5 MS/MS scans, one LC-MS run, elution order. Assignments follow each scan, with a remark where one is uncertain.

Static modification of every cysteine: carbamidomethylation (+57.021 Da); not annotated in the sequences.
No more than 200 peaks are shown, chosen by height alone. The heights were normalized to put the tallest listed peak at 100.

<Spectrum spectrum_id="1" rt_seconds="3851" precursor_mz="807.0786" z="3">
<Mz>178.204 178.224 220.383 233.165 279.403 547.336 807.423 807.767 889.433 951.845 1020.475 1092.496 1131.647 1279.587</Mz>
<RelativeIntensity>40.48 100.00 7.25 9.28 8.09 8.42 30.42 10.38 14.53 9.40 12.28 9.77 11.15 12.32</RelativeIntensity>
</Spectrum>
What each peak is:
y8: 889.433
y9: 1020.475
y12: 1279.587
Likeliest peptide: RPAPQK[+114.0429]ALYSTAMESIQGEAR at M+1
Confidence in the match: 60%
Alternatives: none

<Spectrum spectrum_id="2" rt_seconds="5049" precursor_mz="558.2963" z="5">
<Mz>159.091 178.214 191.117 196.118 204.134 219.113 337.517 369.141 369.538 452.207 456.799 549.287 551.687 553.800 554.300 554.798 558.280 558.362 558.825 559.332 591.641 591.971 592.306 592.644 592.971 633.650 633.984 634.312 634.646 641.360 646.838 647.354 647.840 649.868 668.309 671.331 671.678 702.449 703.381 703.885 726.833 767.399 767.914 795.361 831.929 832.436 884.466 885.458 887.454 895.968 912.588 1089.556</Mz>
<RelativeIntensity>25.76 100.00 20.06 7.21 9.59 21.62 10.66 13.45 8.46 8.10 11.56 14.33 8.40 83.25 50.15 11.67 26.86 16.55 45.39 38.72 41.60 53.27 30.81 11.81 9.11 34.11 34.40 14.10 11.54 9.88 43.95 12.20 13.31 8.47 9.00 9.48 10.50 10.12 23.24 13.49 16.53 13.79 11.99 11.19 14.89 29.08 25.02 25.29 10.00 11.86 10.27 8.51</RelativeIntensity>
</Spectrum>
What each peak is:
Imm-W: 159.091
y9^3+: 369.538
y9^2+: 553.800
y9^2+ isotope: 554.300
y9^2+ 2nd isotope: 554.798
b5: 641.360
y10^2+: 646.838
y11^2+: 703.381
y11^2+ isotope: 703.885
y12^2+: 767.399
y13^2+: 831.929
b13-H2O^2+: 832.436
b7: 884.466
y14-NH3^2+: 887.454
y14^2+: 895.968
y9-NH3: 1089.556
Likeliest peptide: AK[+114.0429]VLDWGLQEQLWPHMEALRPR
Confidence in the match: 90%
Alternatives: none

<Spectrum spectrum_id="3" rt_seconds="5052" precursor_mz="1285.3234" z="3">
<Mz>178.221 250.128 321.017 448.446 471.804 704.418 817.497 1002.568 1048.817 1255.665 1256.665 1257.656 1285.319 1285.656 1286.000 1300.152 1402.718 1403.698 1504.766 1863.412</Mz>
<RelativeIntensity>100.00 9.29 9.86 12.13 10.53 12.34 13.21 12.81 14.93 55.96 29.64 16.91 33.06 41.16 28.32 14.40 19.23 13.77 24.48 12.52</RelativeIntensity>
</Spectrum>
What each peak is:
b6: 704.418
b7: 817.497
b9: 1002.568
y11: 1255.665
y11 isotope: 1256.665
y12: 1402.718
Likeliest peptide: RVYATILNAGTNTDGFK[+114.0429]EQGVTFPSGDIQEQLIR at M+1
Confidence in the match: 60%
Alternatives: none

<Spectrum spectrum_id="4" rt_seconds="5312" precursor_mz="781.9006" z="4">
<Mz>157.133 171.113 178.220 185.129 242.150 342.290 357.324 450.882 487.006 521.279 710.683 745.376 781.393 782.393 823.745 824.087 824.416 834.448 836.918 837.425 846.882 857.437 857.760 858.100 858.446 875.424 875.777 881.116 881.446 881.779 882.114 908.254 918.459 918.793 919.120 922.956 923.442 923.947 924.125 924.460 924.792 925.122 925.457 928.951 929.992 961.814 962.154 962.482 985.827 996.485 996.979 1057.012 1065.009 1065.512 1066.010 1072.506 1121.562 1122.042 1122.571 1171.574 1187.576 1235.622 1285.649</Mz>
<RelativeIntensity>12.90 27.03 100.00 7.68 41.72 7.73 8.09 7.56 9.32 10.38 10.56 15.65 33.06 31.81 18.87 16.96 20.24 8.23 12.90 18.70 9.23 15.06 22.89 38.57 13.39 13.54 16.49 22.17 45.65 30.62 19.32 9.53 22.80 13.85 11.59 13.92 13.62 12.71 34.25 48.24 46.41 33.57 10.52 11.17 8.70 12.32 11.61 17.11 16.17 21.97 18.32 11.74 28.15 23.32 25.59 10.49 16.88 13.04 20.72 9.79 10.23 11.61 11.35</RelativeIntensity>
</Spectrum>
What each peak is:
internal AI-CO: 157.133
b2: 171.113
internal AI: 185.129
b3: 242.150
y4: 521.279
y6: 745.376
y22^3+: 823.745
y14^2+: 836.918
y14^2+ isotope: 837.425
y23^3+: 857.437
y24^3+: 881.116
y24^3+ isotope: 881.446
y24^3+ 2nd isotope: 881.779
y24^3+ 3rd isotope: 882.114
y16^2+: 922.956
y25^3+: 924.125
y25^3+ isotope: 924.460
y25^3+ 2nd isotope: 924.792
y25^3+ 3rd isotope: 925.122
y26^3+: 961.814
y26^3+ isotope: 962.154
y26^3+ 2nd isotope: 962.482
y17^2+: 996.485
y17^2+ isotope: 996.979
y18^2+: 1065.009
y18^2+ isotope: 1065.512
y18^2+ 2nd isotope: 1066.010
y19^2+: 1121.562
y10: 1187.576
y23^2+: 1285.649
Likeliest peptide: VAAIEATGAVIHFGN[+0.9840]GK[+114.0429]SVDDVLSHFAQR
Confidence in the match: 85%
Alternatives: none

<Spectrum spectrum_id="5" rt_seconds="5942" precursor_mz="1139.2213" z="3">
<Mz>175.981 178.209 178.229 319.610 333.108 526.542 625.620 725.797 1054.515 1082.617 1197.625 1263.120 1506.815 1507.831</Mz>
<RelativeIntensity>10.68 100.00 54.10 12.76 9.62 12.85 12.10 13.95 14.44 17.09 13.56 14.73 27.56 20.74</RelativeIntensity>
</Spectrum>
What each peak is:
b8: 1054.515
y10: 1082.617
y11: 1197.625
y14: 1506.815
y14 isotope: 1507.831
Likeliest peptide: TGNK[+114.0429]YNVYPTYDFACPIVDSIEGVTHALR at M+1
Confidence in the match: 60%
Alternatives: none

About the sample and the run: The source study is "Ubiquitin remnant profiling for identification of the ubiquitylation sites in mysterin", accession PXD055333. Organism(s): Homo sapiens. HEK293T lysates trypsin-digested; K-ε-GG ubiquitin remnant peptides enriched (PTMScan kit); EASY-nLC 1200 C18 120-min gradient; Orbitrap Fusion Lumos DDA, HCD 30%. Sample conditions: strain: HEK293T; material: cells; genotype: mysterin RING finger mutant (H4014N) overexpression; extract: K-ε-GG ubiquitin remnant peptide enrichment. enzyme=trypsin. The measurements used Orbitrap Fusion Lumos as the mass spectrometer and HCD for fragmentation.